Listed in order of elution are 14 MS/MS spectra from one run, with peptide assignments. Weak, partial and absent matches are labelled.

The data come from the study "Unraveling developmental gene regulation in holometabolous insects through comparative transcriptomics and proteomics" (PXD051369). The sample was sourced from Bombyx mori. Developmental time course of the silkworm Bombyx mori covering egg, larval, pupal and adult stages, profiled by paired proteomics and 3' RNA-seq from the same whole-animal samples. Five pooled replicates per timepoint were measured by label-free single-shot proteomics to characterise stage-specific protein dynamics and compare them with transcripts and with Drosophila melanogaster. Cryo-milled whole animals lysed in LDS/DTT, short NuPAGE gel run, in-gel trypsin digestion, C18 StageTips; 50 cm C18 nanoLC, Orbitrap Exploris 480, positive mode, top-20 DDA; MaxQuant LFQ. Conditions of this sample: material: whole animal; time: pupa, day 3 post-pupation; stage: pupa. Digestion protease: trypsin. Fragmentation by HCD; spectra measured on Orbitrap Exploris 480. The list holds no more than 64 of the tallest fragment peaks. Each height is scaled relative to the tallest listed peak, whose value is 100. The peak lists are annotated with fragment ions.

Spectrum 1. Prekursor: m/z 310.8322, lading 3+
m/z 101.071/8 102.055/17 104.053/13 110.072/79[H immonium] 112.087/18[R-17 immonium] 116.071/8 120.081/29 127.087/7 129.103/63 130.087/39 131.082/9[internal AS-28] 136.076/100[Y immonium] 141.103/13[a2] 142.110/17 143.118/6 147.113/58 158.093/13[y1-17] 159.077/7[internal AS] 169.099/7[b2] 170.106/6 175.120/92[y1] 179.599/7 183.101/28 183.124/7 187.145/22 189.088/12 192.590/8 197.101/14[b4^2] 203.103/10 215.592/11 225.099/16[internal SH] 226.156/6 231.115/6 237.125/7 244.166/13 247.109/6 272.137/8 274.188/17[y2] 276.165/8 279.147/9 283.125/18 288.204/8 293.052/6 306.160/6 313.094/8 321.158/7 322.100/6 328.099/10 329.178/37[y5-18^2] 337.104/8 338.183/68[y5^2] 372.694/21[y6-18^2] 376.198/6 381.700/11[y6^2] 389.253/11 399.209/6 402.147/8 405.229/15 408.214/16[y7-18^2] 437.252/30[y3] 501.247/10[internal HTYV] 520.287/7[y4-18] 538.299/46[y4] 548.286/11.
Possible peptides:
  PASHTYVR [0.99]

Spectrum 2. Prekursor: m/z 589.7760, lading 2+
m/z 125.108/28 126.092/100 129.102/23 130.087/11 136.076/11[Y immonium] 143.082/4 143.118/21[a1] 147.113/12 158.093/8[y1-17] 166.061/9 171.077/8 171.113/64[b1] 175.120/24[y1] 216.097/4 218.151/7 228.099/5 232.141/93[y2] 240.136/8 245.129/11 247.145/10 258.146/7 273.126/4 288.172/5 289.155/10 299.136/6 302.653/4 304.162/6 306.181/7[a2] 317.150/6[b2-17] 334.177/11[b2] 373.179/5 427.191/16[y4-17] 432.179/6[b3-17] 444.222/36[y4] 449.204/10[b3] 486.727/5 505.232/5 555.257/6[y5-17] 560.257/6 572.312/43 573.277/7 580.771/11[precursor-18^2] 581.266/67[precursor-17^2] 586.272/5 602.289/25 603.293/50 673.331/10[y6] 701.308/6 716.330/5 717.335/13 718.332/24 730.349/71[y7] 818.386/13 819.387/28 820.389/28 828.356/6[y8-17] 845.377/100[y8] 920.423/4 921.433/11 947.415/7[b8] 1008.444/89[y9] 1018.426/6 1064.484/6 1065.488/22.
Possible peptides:
  [Acetyl]-KYDGTQPDGR [0.90]

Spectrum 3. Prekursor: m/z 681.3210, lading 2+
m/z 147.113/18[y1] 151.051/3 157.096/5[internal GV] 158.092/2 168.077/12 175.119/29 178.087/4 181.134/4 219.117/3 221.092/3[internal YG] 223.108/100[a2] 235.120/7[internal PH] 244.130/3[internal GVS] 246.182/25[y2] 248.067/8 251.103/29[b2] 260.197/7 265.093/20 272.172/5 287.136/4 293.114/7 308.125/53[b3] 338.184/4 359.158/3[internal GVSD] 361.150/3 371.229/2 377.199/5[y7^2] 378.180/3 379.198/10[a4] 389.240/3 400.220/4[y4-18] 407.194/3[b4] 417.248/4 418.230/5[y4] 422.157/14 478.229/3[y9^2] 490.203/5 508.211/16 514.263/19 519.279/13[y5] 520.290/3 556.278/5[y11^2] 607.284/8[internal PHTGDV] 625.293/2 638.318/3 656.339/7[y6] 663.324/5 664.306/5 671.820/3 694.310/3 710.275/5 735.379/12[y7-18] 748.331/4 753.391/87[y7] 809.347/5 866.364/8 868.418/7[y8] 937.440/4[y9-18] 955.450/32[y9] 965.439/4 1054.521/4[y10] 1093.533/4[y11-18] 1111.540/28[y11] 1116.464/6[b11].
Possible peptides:
  SYGVSDPHTGDVK [0.99]

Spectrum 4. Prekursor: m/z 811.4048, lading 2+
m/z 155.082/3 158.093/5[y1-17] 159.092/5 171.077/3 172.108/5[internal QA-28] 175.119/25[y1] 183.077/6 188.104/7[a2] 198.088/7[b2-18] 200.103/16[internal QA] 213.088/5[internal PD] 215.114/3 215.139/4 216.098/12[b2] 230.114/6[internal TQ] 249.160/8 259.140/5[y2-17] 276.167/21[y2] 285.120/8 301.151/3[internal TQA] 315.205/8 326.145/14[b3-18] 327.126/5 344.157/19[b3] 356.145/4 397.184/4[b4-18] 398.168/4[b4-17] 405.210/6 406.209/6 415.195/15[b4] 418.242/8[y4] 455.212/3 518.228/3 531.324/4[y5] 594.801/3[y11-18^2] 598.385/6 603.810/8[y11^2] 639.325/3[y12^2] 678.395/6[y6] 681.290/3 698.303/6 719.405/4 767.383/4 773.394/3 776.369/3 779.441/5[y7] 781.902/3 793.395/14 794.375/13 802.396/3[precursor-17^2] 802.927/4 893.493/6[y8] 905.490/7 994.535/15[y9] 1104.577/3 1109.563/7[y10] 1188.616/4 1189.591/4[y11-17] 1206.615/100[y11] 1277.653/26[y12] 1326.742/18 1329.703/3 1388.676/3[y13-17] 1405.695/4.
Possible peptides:
  NTQAPDTNTFIAATR at M+1 [0.99]

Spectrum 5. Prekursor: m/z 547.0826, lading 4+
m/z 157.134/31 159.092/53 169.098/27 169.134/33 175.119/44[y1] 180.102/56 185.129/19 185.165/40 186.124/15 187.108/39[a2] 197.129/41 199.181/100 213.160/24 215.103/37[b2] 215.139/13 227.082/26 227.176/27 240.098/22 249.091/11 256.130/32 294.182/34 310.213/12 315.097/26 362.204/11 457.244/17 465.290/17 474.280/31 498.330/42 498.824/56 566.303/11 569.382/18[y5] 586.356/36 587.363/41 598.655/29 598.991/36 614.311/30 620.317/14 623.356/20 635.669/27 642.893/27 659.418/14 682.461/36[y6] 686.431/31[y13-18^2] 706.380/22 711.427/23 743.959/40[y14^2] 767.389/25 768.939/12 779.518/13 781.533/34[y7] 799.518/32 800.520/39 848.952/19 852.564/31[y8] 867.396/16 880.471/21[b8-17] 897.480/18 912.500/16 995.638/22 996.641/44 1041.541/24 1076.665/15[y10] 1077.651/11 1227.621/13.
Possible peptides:
  VDVISK[Carbamidomethyl]PTLVSHAVIAPILR [0.35]

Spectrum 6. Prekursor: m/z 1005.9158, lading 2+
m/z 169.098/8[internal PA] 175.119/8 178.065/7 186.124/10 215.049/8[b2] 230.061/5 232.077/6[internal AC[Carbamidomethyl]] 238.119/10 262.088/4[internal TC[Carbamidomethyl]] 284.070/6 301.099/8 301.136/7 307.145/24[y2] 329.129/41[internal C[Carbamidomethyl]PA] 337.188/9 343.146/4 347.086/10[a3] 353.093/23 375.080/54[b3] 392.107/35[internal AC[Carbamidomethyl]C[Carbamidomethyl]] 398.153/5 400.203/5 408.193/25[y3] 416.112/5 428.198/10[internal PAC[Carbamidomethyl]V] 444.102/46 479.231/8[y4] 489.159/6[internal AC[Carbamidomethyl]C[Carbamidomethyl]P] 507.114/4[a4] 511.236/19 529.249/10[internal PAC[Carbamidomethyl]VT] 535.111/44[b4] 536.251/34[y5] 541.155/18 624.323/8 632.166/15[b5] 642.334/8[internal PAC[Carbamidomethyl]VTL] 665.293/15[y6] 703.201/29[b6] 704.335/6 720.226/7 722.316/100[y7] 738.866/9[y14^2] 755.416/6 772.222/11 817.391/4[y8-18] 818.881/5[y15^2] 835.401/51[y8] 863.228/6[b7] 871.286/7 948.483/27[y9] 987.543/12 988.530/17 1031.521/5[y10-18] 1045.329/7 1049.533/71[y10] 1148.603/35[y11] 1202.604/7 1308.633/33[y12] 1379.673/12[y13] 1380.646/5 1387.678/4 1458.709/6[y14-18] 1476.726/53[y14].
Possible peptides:
  C[Pyro-carbamidomethyl]AC[Carbamidomethyl]C[Carbamidomethyl]PAC[Carbamidomethyl]VTLLGEGATC[Carbamidomethyl]K [0.75]

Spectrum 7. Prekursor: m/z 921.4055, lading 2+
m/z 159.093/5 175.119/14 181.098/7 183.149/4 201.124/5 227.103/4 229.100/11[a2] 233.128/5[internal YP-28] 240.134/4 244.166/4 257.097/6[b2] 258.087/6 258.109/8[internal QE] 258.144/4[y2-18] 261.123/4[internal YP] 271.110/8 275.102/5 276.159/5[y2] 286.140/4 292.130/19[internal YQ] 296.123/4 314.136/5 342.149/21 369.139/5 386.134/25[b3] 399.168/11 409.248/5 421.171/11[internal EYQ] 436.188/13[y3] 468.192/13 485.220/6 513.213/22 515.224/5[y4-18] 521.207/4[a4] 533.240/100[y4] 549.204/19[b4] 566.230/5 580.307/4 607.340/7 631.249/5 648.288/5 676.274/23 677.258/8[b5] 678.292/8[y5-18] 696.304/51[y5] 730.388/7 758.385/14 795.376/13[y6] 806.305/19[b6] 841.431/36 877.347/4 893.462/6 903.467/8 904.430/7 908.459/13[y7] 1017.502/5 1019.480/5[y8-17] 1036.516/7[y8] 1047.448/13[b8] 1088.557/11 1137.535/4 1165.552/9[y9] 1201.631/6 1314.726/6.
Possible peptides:
  C[Pyro-carbamidomethyl]IEYQEQLVYPC[Carbamidomethyl]EK [0.75]

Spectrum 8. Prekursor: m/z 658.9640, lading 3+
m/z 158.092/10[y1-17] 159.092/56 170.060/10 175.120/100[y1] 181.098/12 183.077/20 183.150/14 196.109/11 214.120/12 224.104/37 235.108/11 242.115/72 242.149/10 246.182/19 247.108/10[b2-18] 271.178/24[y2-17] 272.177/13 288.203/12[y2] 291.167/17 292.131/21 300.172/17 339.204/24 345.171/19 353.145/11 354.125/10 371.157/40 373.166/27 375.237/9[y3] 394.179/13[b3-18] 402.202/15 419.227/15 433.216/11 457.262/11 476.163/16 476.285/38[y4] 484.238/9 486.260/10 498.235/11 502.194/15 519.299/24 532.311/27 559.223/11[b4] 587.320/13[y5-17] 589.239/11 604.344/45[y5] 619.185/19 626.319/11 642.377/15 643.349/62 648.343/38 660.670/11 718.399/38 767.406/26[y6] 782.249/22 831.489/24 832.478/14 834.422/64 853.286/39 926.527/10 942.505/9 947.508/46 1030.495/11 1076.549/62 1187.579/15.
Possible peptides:
  YTFM[Oxidation]PSAMDFYQTSLR at M+1 [0.70]
  YTFMPSAM[Oxidation]DFYQTSLR at M+1 [0.20]
Too few site-determining ions to place the modification firmly.

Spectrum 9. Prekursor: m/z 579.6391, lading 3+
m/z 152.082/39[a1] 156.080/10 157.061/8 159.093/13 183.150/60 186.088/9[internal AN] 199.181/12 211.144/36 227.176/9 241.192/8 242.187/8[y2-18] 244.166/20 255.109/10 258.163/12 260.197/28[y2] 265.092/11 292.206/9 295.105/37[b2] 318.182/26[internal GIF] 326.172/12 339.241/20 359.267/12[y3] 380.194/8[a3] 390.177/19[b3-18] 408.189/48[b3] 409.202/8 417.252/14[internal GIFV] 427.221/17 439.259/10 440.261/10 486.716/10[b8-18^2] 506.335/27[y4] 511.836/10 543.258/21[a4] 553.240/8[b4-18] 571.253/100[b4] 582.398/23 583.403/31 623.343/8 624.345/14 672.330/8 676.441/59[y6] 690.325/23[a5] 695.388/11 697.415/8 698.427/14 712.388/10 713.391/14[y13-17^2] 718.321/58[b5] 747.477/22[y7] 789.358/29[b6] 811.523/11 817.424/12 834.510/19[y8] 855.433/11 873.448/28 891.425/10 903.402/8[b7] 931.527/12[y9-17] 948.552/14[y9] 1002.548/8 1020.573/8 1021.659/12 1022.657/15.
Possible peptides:
  [Acetyl]-HDIYFANSAGIFVLK [0.85]

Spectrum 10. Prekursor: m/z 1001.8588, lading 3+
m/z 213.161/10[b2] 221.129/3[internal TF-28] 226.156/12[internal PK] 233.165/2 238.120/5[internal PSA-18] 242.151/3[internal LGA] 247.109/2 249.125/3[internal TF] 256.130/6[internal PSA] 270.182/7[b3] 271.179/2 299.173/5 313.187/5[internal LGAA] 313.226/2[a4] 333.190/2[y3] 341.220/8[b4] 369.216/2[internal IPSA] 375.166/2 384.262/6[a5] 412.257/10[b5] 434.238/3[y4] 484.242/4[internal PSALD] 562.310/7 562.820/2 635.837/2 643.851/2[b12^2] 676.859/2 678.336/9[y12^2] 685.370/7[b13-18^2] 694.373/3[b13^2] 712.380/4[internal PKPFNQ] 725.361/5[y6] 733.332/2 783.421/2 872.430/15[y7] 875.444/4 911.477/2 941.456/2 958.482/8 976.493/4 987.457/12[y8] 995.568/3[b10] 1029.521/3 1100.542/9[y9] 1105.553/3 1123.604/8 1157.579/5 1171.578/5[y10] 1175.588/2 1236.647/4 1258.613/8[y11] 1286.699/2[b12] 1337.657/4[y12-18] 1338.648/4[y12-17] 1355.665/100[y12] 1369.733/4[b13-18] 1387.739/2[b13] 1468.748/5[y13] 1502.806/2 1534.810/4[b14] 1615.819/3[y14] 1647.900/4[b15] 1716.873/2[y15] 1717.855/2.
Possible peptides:
  VLGAAPKPFNQYTFIPSALDFYQTSAR at M+1 [0.99]

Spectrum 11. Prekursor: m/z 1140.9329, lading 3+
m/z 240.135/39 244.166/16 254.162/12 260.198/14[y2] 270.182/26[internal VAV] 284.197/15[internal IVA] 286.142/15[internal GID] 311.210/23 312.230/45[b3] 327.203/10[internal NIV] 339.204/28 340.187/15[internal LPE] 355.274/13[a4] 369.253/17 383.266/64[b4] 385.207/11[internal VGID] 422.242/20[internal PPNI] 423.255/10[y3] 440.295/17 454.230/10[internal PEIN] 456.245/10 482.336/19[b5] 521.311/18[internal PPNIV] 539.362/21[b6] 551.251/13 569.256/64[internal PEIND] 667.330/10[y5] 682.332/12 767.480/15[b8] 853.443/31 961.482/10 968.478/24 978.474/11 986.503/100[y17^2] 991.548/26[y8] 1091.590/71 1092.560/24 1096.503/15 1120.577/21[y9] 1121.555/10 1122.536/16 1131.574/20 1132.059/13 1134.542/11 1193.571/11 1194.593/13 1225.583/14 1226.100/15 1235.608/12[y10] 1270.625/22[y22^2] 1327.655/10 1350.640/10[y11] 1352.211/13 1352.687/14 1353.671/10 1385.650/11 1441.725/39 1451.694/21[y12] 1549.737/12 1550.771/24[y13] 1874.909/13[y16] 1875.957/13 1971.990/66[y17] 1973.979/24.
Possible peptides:
  VIVAVGIDLPEINDPPNIVTDDEPKVEDYIK at M+1 [0.90]
  VIVAVGIDLPEIN[Deamidated]DPPNIVTDDEPKVEDYIK [0.05]
The 1 Da shift has two readings: isotope or deamidation.

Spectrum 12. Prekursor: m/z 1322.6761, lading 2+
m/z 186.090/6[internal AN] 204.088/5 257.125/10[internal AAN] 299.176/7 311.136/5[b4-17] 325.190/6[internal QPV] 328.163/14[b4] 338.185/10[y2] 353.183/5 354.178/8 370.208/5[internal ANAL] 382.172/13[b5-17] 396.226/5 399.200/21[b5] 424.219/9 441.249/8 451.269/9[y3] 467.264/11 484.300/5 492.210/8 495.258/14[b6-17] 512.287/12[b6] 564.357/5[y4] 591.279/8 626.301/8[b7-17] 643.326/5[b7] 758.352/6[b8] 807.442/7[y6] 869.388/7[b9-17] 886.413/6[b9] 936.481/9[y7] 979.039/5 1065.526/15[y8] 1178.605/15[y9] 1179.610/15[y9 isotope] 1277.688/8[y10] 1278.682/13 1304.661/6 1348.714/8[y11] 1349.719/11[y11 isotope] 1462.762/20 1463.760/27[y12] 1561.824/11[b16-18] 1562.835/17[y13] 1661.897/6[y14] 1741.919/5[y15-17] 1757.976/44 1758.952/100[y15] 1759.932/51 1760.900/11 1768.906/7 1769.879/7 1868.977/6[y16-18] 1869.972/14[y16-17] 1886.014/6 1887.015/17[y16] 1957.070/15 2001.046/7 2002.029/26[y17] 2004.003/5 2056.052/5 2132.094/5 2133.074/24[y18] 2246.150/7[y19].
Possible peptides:
  AAANALMDQPVVN[Deamidated]AVIEENEIIYR [0.85]

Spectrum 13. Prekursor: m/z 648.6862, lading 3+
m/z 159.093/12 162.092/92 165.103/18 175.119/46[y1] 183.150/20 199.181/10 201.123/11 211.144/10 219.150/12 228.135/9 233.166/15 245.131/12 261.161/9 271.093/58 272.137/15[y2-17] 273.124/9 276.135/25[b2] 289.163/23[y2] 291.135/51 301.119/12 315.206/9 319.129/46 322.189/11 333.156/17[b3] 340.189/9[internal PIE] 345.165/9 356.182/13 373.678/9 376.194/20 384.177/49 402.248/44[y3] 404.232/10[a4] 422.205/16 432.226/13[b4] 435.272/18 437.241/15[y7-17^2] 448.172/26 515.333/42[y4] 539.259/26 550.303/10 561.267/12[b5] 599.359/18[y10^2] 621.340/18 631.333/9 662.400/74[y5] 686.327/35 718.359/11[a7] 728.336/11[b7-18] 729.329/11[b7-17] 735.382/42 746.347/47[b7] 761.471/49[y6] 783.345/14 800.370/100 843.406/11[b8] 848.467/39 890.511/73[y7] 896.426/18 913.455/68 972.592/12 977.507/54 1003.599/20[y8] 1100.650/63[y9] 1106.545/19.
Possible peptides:
  FQGVEQGPPIEVFLLNR at M+1 [0.99]

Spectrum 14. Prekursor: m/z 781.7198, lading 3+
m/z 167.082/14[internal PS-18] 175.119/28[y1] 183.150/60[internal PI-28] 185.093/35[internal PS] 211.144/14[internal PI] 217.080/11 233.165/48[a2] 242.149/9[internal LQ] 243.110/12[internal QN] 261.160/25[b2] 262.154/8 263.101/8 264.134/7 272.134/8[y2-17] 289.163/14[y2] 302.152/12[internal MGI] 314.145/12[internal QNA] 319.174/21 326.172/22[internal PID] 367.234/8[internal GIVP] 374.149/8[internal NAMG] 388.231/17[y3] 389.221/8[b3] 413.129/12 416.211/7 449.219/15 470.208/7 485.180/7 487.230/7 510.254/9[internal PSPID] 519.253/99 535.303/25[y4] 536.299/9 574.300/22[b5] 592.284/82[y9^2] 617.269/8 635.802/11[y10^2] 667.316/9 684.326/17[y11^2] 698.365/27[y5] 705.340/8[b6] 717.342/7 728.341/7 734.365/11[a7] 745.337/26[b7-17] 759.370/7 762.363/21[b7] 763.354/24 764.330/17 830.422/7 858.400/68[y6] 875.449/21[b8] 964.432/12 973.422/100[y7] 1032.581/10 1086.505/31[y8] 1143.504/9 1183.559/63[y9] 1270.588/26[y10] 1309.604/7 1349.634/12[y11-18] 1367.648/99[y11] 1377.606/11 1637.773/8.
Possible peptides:
  FLQNAMGIVPSPIDC[Carbamidomethyl]YFVNR at M+2 [0.99]